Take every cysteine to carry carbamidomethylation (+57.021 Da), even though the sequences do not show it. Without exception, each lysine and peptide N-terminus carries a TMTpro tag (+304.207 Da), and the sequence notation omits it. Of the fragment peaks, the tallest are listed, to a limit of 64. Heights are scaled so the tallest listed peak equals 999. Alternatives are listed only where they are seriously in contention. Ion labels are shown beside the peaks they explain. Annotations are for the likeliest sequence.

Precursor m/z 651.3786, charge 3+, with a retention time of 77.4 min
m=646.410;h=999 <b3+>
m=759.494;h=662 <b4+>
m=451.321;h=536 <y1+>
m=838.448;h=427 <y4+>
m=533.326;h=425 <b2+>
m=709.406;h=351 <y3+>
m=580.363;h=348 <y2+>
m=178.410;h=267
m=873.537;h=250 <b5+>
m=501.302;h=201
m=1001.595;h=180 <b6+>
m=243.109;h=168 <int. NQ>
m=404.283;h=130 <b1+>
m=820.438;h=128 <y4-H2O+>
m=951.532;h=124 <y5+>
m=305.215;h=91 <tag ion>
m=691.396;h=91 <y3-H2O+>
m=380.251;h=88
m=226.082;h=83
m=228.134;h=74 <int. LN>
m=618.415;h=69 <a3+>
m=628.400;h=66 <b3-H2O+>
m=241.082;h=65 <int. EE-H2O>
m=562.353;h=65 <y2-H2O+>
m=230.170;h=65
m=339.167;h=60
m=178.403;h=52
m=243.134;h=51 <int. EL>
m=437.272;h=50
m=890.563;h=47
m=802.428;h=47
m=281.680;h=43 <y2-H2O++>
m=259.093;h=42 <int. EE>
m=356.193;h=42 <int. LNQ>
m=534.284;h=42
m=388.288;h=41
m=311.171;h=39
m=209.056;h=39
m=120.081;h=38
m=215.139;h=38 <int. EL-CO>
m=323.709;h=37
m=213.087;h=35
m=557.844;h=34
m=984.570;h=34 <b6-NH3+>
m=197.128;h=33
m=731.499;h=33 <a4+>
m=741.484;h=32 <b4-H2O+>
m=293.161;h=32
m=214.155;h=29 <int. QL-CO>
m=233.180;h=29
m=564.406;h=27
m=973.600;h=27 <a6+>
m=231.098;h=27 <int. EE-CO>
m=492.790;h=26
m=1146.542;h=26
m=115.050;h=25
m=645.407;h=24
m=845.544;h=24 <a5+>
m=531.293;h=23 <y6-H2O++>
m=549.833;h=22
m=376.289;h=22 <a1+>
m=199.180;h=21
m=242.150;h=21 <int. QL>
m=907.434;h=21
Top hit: VELLNQLEEEK
Confidence: almost certain
Theoretical neutral mass: 1951.1123 Da
Precursor error: +0.9 ppm
Intensity explained: 79%
Bond coverage: 10 of 10
Source protein: CAP-Gly domain-containing linker protein 1 (CLIP1, P30622)
Observed mass: 1951.114 Da

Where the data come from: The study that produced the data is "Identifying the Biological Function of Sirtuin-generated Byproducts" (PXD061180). The sample derives from Homo sapiens. Experimental condition: strain: HCT116; material: cell lysate; extract: soluble fraction after 48-58 °C heat gradient; multiplexed treatments: water control, O-acetyl-ADP-ribose, ADP-ribose, nicotinamide, NAD, AMP (1 mM each). Protease: trypsin. Acquisition details: instrument Orbitrap Fusion Lumos, fragmentation HCD.